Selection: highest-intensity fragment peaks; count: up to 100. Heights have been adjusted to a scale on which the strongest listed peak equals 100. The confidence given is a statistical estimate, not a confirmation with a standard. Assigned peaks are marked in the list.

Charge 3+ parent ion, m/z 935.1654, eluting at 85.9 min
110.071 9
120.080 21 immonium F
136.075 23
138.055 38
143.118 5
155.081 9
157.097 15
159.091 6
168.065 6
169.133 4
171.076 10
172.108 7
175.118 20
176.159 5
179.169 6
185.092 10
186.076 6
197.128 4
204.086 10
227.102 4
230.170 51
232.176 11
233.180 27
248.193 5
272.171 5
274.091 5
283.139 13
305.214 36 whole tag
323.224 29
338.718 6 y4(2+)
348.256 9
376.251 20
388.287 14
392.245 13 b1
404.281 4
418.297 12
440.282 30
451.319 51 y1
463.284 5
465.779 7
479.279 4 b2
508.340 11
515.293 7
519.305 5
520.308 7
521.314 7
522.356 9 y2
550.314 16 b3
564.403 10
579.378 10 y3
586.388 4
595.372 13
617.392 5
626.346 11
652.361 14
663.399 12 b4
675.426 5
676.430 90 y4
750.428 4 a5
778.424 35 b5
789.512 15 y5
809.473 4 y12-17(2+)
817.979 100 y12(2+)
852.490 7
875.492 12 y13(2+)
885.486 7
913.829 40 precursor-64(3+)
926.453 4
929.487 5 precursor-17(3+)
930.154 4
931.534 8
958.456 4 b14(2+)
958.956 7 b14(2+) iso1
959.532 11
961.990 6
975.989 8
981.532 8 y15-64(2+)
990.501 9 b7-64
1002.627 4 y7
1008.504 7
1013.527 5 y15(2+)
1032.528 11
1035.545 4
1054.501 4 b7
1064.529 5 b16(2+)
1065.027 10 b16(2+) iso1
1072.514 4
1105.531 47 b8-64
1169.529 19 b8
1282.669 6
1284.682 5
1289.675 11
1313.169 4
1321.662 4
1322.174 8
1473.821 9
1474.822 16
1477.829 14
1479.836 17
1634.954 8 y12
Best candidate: (tmtpro)-SSALDM(ox)EN(deam)FRTEVNVLPGAK(tmtpro)
Estimated confidence: very strong
Precursor error: +0.9 ppm | Share of listed intensity explained: 46% | Bonds covered: 14 of 19 | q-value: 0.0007 | Taxon: Homo sapiens | Neutral mass: 2802.474 Da

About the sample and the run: This one is from Homo sapiens. Protease for the digest: trypsin. Tandem mass spectra were obtained on Orbitrap Exploris 480 by means of HCD fragmentation.